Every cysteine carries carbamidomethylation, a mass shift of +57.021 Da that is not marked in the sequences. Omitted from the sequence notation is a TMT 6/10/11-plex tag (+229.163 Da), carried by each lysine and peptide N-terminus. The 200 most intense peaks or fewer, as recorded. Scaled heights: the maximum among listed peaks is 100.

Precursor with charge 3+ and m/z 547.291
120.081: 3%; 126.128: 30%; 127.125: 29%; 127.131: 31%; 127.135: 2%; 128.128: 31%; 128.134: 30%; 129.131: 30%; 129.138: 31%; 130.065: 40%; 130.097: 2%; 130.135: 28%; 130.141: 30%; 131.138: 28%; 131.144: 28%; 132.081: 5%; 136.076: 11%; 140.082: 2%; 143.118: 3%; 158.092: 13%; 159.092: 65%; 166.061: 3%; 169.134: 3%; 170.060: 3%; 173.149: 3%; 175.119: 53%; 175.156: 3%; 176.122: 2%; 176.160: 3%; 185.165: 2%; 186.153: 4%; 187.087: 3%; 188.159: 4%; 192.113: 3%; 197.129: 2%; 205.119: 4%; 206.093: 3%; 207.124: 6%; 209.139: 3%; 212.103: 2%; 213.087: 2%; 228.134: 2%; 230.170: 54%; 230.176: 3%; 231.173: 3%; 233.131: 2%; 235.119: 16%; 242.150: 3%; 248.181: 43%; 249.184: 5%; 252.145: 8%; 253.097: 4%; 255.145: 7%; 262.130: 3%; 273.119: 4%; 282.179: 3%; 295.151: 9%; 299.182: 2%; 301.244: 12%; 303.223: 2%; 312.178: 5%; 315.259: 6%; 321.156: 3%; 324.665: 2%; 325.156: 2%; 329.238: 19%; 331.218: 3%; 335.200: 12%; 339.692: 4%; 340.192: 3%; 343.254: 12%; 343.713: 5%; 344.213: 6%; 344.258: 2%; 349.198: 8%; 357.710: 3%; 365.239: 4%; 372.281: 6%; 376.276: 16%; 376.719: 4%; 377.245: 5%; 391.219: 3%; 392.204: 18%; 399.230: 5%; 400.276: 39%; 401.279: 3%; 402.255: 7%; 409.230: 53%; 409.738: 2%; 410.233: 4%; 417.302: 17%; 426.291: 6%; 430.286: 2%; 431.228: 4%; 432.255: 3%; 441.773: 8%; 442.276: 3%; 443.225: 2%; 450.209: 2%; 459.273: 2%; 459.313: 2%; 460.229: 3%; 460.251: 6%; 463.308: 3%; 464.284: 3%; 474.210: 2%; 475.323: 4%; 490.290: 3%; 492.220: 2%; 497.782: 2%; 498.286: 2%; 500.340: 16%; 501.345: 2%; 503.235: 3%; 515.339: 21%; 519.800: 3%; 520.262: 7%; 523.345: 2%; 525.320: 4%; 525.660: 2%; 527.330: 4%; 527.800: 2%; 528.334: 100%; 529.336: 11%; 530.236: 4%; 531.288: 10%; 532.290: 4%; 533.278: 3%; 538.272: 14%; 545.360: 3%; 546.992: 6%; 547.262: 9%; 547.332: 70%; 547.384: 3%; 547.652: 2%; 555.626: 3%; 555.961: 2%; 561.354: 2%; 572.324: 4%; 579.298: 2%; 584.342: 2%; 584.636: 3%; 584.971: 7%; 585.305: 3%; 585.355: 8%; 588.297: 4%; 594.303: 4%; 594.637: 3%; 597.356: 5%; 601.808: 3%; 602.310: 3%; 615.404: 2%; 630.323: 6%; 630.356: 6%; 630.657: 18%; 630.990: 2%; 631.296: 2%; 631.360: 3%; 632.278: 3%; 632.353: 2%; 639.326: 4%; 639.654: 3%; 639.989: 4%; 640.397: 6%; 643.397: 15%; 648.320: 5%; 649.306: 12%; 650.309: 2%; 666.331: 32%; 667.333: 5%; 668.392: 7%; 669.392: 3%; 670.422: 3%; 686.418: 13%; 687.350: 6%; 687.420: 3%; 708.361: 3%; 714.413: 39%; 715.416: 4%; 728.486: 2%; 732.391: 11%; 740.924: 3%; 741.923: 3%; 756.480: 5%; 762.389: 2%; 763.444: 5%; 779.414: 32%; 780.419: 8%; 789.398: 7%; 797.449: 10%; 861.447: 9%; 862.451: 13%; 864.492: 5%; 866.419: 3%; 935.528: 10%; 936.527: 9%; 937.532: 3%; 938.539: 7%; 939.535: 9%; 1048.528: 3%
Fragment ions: y1 +R (175.12), y2 +H (312.18), y3 +P (409.23), y3 2+ (205.12), y4 +E (538.27), y5 +Q (666.33), y6 +I (779.41), b1 +V (329.24), b2 +A (400.28), b3 +Q (528.33), b4 +W (714.41), b5 +M[Oxidation] (861.45), y1-NH3 (158.09), y2-NH3 (295.15), y3-H2O (391.22), y3-NH3 (392.20), y4-H2O (520.26), y5-H2O (648.32), y5-NH3 (649.31), y5-H2O 2+ (324.67), y5-NH3 2+ (325.16), y6-NH3 (762.39), y7-CH4SO (862.45), y8-CH4SO (1048.53), b5-CH4SO (797.45), a1 (301.24), a2 (372.28), a3 (500.34), a4 (686.42), int. PH-CO (207.12), int. PH (235.12), int. IQ (242.15), int. QEPH (492.22), immonium W (159.09), whole tag (230.17), reporter (126.13), reporter (127.13), reporter (127.13), reporter (127.14), reporter (128.13), reporter (128.13), reporter (129.13), reporter (129.14), reporter (130.14), reporter (130.14), reporter (131.14), reporter (131.14), y1 M+1 (176.12), whole tag M+1 (231.17), b2 M+1 (401.28), y3 M+1 (410.23), a3 M+1 (501.35), b3 M+1 (529.34), y5-NH3 M+1 (650.31), y5 M+1 (667.33), a4 M+1 (687.42), b4 M+1 (715.42), y6 M+1 (780.42)
Proposed peptides:
1. VAQWM[Oxidation]IQEPHR, secure
Mods: oxidation on M5; Chemical formula: C70[13C]4H115N20[15N]O19S; Matched intensity: 58%; Species: Rattus norvegicus; Order taken from the database: none

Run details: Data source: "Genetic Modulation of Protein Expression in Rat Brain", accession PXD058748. Organism: Rattus norvegicus. The digestion used trypsin. The instrument in this experiment was Orbitrap Fusion; ions were fragmented by HCD.